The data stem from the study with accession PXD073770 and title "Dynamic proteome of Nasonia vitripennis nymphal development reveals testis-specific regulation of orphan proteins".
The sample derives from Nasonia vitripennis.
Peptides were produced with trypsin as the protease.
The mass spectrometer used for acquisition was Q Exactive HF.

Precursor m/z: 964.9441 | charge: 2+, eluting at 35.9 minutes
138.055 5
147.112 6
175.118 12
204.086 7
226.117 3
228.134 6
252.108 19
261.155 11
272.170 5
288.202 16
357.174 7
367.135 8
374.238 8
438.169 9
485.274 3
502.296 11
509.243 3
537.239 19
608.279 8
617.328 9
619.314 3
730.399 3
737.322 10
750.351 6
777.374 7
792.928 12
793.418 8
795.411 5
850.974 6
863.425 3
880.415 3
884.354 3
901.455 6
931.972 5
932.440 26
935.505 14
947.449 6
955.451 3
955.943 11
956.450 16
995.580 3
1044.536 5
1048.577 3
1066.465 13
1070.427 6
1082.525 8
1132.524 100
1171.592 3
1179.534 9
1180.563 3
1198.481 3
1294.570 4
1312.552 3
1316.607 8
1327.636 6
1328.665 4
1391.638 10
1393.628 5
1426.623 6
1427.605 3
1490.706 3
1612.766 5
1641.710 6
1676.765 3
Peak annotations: y1 (175.12), y2 (288.20), y7 (777.37), y10 (1066.47), y11 (1179.53), y12 (1316.61), b2 (228.13), b3 (357.17), b7 (750.35), b8 (863.43), b16 (1641.71), b9-H2O (932.44), precursor-H2O²⁺ (955.94), precursor-NH3²⁺ (956.45)
Interpretation: NLEANAHLSSDSTGEDIR 90%
Modifications: none; Chemical formula: C77H125N25O33; Bond coverage: 8 of 17; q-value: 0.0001; Observed mass: 1927.874 Da; Stretches of unproven order: N1-L2, A4-A6, S9-D11, S12-D16
Likely also present: HNDAVAEM(ox)GEQIDQLNK, charge 2, m/z 964.44; its peaks: y1 (147.11), b2 (252.11), y2 (261.16), b3 (367.14), y3 (374.24), b4 (438.17), y4 (502.30), b5 (537.24), b6 (608.28), y5 (617.33), b7 (737.32), b8 (884.35), y9 (1044.54), b11 (1198.48), y12 (1391.64), y13 (1490.71), y15 (1676.77)